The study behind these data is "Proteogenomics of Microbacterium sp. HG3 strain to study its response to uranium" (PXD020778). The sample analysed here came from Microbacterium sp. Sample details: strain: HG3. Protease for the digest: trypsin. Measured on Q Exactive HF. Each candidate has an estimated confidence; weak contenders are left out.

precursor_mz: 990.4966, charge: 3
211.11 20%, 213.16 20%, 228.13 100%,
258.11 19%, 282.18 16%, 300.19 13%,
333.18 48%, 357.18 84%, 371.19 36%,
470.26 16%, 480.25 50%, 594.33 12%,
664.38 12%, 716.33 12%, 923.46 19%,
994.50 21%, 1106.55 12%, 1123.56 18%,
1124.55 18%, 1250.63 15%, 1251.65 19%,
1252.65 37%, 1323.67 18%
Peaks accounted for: [(228.13, "b2"), (357.18, "b3"), (371.19, "QEL internal"), (211.11, "b2-NH3"), (213.16, "LV internal"), (258.11, "QE internal"), (1124.55, "b20++"), (470.26, "b4"), (1250.63, "y11"), (716.33, "b6")]
Top candidate: VQELMDLVGLNPAHSDRFPQAFSGGQR
Est. probability: 0.60